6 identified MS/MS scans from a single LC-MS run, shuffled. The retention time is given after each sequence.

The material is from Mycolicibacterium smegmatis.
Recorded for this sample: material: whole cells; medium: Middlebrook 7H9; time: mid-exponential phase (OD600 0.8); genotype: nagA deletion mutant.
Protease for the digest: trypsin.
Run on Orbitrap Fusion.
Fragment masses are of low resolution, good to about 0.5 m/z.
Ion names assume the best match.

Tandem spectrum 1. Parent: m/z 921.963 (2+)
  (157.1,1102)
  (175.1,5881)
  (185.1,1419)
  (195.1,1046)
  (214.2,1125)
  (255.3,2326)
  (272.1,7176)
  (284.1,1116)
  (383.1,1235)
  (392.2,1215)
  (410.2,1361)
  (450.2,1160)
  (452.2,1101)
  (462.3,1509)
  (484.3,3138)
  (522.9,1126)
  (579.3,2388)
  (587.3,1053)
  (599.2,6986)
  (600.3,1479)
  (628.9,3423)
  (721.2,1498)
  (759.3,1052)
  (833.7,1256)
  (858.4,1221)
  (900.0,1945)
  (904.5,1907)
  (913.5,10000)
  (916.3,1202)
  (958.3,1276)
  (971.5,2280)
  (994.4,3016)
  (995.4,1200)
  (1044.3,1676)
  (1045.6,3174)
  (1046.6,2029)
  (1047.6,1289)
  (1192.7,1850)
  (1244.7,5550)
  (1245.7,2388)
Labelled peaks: 175.1 y1+ +R | 587.3 y5+ | 1244.7 y11+ | 272.1 b2+ +RD | 484.3 b4+ +PD | 599.2 b5+ +D | 916.3 b8+ +TSE | 1044.3 b9+ +Q | 522.9 b9++ | 579.3 b10++ +L | 628.9 b11++ +V | 157.1 y1-H2O+ | 255.3 b2-NH3+ | 759.3 a7+ | 600.3 b5+ iso1 | 1245.7 y11+ iso1
Assignment: RDPDDTSEQLVIVAER
ID confidence: 99%
Competing matches: none
Eluted at 52.1 min

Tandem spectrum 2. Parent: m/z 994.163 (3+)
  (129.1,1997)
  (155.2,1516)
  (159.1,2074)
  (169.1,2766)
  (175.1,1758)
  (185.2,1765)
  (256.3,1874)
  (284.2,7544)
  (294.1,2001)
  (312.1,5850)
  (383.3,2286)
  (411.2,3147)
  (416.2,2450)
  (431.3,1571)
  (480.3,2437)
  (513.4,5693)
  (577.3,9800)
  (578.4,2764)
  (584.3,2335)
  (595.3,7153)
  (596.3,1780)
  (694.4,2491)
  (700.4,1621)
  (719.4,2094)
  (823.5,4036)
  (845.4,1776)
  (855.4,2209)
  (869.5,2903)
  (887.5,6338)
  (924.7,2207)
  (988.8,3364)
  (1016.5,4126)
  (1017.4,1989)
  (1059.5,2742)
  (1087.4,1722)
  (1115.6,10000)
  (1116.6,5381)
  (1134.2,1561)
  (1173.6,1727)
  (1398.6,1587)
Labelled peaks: 294.1 y2+ +M(ox)K | 480.3 y3+ +W | 577.3 y4+ +P | 719.4 y6+ +AA | 887.5 y8+ +PA | 1059.5 y10+ +AT | 416.2 b3+ +FMH | 513.4 b4+ +P | 1016.5 b9+ | 1115.6 b10+ +V | 1398.6 b13+ +PGE | 855.4 b16++ +PVD | 129.1 y1-H2O+ | 924.7 y18-H2O++ | 869.5 b8+ or y8-H2O+ | 159.1 W immonium | 578.4 y4+ iso1 | 1017.4 b9+ iso1 | 1116.6 b10+ iso1
Assignment: FMHPGDALFVPGEPVDVLATPAAAPWM(ox)K
ID confidence: 99%
Competing matches: none
Eluted at 103.5 min

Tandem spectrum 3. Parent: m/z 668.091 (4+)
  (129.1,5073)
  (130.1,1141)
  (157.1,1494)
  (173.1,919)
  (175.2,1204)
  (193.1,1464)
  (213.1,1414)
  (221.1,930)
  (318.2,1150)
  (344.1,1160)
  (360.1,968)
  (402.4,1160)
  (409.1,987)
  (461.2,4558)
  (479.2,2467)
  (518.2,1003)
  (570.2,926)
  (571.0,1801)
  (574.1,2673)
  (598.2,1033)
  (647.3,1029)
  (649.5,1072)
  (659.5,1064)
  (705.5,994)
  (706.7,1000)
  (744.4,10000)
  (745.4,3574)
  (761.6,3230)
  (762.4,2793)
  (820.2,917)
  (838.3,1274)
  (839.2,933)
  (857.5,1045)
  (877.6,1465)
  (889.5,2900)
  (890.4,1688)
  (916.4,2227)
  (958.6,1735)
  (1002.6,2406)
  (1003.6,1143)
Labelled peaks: 175.2 y1+ +R | 518.2 y4+ +TLE | 761.6 y6+ +GW | 889.5 y7+ +Q | 649.5 y11++ | 820.2 y14++ +DLI | 877.6 y15++ +D | 157.1 b2+ +GV | 402.4 b8++ | 916.4 b9+ +I | 574.1 b11++ +DD | 744.4 y6-NH3+ | 129.1 a2+ | 1002.6 y8+ or y17++ | 745.4 y6-NH3+ iso1 | 890.4 y7+ iso1
Assignment: GVTEHAAHIDDLISAHLQGWTLER
ID confidence: 99%
Competing matches: none
Eluted at 77.8 min

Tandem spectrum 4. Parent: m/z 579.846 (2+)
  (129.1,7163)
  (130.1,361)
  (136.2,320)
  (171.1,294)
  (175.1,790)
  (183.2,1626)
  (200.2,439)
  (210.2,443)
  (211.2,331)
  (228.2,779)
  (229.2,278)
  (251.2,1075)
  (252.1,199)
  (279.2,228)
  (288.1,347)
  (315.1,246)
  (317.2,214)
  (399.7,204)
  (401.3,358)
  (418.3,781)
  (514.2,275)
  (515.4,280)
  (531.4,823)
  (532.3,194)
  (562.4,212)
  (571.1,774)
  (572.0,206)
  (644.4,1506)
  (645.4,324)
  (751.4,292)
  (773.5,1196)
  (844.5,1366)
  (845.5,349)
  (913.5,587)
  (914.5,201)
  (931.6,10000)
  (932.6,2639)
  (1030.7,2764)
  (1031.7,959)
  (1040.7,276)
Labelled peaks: 175.1 y1+ +R | 317.2 y3+ +AA | 418.3 y4+ +T | 531.4 y5+ +L | 644.4 y6+ +L | 773.5 y7+ +E | 844.5 y8+ +A | 931.6 y9+ +S | 1030.7 y10+ +V | 315.1 b3+ +KVS | 515.4 b5+ +AE | 401.3 y4-NH3+ | 210.2 b2-H2O+ | 200.2 a2+ | 532.3 y5+ iso1 | 645.4 y6+ iso1 | 845.5 y8+ iso1 | 932.6 y9+ iso1 | 1031.7 y10+ iso1
Assignment: KVSAELLTAAR
ID confidence: 99%
Competing matches: none
Eluted at 32.3 min

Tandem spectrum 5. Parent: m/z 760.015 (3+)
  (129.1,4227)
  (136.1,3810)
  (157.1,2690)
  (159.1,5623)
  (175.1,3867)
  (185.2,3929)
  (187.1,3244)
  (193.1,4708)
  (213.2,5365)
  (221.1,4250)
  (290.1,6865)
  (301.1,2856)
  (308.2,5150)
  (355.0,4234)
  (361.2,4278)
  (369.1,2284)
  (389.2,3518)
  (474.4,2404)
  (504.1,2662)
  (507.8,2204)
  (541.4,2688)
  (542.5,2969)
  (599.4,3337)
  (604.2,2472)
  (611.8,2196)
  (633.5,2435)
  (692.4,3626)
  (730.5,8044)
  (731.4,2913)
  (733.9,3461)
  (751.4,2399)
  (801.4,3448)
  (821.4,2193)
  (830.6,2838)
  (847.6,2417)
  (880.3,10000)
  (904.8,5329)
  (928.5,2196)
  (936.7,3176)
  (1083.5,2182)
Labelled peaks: 175.1 y1+ +R | 633.5 y5+ | 730.5 y6+ +P | 801.4 y7+ +A | 692.4 y13++ | 830.6 y15++ +EM(ox) | 880.3 y16++ +V | 936.7 y17++ +L | 221.1 b2+ +GY | 308.2 b3+ +S | 541.4 b10++ | 157.1 y1-H2O+ | 821.4 y15-H2O++ | 290.1 b3-H2O+ | 389.2 b4-H2O+ | 193.1 a2+ | 136.1 Y immonium | 731.4 y6+ iso1
Assignment: GYSVLVEM(ox)DADGSHAPEELSR
ID confidence: 99%
Competing matches: none
Eluted at 53.9 min

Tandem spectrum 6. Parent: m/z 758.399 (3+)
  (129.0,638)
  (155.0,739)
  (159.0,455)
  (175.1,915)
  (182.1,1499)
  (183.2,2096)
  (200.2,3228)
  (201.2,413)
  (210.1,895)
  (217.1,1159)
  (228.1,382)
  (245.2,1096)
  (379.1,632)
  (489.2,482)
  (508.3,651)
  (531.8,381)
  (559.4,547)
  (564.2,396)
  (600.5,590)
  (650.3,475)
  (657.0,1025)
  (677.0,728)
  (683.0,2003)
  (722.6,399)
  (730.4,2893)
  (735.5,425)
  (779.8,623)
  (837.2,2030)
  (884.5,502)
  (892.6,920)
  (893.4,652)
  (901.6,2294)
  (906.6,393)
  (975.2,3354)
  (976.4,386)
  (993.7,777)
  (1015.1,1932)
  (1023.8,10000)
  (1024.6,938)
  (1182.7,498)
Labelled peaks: 175.1 y1+ +R | 379.1 y3+ +FG | 508.3 y4+ +E | 531.8 y9++ | 600.5 y10++ +H | 657.0 y11++ +L | 730.4 y12++ +F | 779.8 y13++ +V | 837.2 y14++ +N | 901.6 y15++ +E | 975.2 y16++ +F | 1023.8 y17++ +P | 228.1 b2+ +QV | 1182.7 y10-NH3+ | 210.1 b2-H2O+ | 200.2 a2+ | 892.6 y7+ or y15-H2O++
Assignment: QVPFENVFLHGLIRDEFGR
ID confidence: 99%
Competing matches: none
Eluted at 96.7 min